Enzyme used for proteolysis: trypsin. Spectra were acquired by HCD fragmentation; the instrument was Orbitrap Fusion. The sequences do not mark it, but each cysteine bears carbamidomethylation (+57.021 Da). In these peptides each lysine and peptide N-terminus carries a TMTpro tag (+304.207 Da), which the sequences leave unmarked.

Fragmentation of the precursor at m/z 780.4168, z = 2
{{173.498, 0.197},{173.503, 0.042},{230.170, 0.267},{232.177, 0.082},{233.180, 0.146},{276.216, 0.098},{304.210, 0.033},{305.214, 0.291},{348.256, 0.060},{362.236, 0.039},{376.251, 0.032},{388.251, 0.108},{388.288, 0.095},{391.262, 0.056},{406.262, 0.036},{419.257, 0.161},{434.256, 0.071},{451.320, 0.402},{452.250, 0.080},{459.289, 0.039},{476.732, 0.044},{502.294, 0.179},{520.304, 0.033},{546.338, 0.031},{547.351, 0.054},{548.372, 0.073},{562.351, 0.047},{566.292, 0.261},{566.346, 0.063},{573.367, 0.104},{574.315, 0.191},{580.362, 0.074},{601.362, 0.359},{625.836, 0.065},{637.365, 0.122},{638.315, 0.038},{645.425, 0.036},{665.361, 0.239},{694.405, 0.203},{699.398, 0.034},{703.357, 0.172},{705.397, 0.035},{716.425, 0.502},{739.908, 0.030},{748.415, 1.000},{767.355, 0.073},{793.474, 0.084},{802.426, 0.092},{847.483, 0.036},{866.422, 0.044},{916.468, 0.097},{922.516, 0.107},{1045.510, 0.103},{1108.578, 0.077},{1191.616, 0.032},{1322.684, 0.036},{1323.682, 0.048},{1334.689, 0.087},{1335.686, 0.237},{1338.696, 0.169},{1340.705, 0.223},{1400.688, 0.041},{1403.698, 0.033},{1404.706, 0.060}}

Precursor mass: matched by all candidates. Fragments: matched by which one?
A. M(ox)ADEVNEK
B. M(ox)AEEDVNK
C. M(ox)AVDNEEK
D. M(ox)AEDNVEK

A. Matching the b and y ions to the spectrum gives 10 for A, 3 for B, 4 for C and 6 for D.

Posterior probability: 0.99
Peak assignments: 305.214 [tag ion], 451.320 [y1], 452.250 [b1], 459.289 [b2-CH4SO], 562.351 [y2-H2O], 574.315 [b3-CH4SO], 580.362 [y2], 638.315 [b3], 694.405 [y3], 703.357 [b4-CH4SO], 748.415 [p-CH4SO++], 767.355 [b4], 793.474 [y4], 802.426 [b5-CH4SO], 866.422 [b5], 916.468 [b6-CH4SO], 922.516 [y5], 1045.510 [b7-CH4SO], 1108.578 [y7]